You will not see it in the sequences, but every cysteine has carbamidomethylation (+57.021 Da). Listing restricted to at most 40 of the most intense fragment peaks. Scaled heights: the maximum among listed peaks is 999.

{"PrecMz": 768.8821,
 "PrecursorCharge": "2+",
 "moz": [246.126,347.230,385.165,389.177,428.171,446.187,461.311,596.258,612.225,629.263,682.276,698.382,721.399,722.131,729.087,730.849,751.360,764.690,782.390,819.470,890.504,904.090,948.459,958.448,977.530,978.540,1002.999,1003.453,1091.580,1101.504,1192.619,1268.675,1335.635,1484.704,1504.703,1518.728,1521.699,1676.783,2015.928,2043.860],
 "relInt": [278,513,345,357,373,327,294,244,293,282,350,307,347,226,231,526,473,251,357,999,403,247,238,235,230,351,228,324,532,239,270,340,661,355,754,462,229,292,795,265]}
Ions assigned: y3 at 347.230; b4-H2O at 428.171; b4 at 446.187; b6-H2O at 629.263; y7 at 819.470; y8 at 890.504; y9 at 977.530; y10 at 1091.580; y11 at 1192.619
Peptide matches:
1. ETNTNSAVEMILSK (prob. 0.90)
Chemical formula: C63H109N17O25S; Error: -0.3 ppm; Bond coverage: 6 of 13; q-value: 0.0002; Species: Mus musculus; Measured neutral mass: 1535.750 Da; Order not shown by the fragments: E1-N3, V8-I11, L12-K14

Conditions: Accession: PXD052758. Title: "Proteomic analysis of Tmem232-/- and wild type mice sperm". The sample was taken from Mus musculus. Sample conditions: material: sperm from caudal epididymis; time: 8 weeks old; multiplexed genotypes: Tmem232 knockout and wild type. Digestion: trypsin. Data were collected on timsTOF Pro. Fragment peaks have been charge-reduced to 1+ wherever their charge could be determined.